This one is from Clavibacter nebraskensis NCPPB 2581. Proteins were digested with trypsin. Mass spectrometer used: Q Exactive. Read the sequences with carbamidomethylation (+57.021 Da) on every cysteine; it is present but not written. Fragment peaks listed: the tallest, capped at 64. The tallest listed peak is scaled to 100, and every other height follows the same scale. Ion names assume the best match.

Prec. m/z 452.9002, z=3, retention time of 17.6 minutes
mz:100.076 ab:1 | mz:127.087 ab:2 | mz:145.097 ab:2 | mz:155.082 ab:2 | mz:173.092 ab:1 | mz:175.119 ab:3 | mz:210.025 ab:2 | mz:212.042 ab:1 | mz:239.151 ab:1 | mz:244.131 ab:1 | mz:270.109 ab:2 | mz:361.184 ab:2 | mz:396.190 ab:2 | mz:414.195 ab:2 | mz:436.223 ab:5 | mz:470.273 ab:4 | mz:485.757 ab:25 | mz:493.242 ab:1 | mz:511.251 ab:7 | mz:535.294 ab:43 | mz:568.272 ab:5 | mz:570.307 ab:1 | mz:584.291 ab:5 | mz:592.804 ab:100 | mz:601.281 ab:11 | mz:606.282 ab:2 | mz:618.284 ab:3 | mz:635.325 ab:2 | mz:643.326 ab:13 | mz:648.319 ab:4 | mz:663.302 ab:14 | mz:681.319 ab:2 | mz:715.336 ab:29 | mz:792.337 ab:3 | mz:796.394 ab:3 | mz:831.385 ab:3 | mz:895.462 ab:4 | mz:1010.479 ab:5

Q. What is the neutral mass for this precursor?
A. Evaluating 3 × (m/z − 1.00728) gives 1355.679 Da.

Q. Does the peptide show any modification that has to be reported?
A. The answer is no.

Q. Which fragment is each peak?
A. {"175.12": "y1 +R", "361.18": "y3 +AD", "618.28": "y6 +GAE", "715.34": "y7 +P", "436.22": "y8²⁺ +R", "485.76": "y9²⁺ +V", "535.29": "y10²⁺ +V", "592.80": "y11²⁺ +D", "643.33": "y12²⁺ +T", "173.09": "b2 +AT", "584.29": "y11-NH3²⁺", "155.08": "b2-H2O", "270.11": "b3-H2O", "145.10": "a2", "470.27": "internal-DVVR"}

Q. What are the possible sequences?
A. ATDVVRPGAEADR
Confidence: 0.99

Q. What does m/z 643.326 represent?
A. m/z 643.326, ion y12²⁺, the last 12 residues (TDVVRPGAEADR), charge 2+.